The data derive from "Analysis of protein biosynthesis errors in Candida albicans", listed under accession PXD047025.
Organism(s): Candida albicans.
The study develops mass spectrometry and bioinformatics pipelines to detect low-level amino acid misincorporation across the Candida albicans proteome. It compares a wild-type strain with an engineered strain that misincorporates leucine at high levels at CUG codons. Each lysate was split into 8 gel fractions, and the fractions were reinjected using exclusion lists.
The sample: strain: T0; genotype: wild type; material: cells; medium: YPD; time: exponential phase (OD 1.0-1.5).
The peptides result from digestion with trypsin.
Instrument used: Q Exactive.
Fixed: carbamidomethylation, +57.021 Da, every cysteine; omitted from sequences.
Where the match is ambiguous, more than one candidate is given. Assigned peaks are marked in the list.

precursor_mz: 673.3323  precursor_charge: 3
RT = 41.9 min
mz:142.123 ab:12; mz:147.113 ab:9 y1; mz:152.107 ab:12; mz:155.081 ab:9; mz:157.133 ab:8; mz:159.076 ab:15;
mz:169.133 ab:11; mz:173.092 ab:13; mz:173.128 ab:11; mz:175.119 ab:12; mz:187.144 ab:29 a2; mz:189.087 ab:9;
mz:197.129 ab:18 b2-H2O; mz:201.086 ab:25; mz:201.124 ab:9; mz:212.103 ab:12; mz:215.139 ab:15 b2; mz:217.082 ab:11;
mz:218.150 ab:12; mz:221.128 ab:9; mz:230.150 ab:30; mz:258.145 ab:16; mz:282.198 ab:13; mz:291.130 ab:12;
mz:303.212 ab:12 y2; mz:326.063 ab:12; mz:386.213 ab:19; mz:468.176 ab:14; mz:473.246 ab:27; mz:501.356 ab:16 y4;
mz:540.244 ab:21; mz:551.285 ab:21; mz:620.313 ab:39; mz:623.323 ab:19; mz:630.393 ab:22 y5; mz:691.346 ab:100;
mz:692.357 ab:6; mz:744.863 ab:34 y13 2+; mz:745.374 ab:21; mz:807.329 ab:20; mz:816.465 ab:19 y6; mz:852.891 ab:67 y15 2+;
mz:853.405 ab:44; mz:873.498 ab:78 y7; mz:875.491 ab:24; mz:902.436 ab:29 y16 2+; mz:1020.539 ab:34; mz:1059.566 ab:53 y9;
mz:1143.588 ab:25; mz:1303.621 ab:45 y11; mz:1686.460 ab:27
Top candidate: LTVSEGQEDGEGWEVVRK - 0.99
Monoisotopic mass: 2016.9752 Da | Mass error: -0.1 ppm | Cleavages seen: 11 of 17 | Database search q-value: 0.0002 | Protein: Tif3p (TIF3, A0A1D8PPQ1)